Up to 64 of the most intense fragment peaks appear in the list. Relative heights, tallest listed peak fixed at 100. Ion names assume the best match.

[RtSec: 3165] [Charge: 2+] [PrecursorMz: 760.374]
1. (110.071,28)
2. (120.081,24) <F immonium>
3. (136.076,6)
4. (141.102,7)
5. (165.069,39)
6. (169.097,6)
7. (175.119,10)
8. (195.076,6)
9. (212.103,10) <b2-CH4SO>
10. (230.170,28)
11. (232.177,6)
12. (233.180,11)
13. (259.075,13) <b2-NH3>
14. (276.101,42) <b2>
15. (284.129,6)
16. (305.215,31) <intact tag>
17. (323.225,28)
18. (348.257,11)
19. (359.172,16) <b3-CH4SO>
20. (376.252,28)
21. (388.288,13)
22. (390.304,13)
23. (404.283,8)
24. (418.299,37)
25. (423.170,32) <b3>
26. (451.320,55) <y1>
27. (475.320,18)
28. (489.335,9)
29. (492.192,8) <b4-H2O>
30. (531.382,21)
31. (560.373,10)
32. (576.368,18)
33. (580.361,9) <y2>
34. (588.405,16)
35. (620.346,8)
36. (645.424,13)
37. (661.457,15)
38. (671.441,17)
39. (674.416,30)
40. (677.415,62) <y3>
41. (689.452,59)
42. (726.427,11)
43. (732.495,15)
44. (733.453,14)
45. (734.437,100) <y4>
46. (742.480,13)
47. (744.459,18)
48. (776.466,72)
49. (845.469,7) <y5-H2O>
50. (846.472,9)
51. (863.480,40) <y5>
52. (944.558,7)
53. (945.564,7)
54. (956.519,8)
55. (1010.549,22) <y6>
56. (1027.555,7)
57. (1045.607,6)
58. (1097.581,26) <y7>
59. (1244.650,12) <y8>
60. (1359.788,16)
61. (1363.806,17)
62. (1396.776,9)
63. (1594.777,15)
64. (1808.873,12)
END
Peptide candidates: {"M(ox)QFSFEGPEK(tmtpro)": 0.99}
PTMs: oxidation on M1 and a TMTpro tag on K10
Elemental formula: C62[13C]7H103N13[15N]2O21S
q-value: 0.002
From protein: IQ motif and SEC7 domain-containing protein 1 (Iqsec1, A0A0G2JUG7)
Organism: Rattus norvegicus
Neutral mass: 1518.733 Da
Order taken from the database: M1-Q2

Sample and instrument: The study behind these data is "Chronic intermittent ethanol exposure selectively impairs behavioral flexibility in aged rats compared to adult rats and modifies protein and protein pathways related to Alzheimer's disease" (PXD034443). Organism of origin: Rattus norvegicus. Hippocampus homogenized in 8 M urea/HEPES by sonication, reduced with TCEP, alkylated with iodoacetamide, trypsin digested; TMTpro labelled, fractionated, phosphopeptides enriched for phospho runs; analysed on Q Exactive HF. Sample details: material: hippocampus; time: young adult (8 weeks old at start); tmt mix: ethanol gavage and water gavage rats; fraction: 14. Protease for the digest: trypsin. Instrument of acquisition: Q Exactive HF.